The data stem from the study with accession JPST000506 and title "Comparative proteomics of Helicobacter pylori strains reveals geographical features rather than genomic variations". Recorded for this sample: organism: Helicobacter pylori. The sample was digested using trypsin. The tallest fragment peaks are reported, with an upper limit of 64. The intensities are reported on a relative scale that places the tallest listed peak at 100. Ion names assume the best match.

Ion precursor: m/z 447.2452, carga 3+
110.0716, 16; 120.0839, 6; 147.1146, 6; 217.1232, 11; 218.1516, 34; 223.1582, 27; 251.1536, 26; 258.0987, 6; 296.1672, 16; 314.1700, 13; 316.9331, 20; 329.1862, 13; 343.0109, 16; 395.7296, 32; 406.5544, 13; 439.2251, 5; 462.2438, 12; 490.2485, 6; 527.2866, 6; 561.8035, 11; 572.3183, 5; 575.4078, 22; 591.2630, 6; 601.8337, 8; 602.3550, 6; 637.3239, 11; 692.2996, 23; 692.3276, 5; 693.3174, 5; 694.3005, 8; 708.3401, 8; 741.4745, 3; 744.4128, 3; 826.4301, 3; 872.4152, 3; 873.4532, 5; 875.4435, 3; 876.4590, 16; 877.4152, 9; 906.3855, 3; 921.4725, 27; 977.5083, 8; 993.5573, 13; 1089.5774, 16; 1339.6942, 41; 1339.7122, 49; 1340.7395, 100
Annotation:
110.0716: immonium H
147.1146: y1
218.1516: y2
223.1582: a2
251.1536: b2
329.1862: y3-H2O
439.2251: y7 2+
561.8035: b9 2+
591.2630: y5
601.8337: y10 2+
692.2996: y6
877.4152: y7
1089.5774: y9
Assignment: HILVK[+57.0215]TEDEAK - 0.80
Precursor neutral mass: 1338.714 Da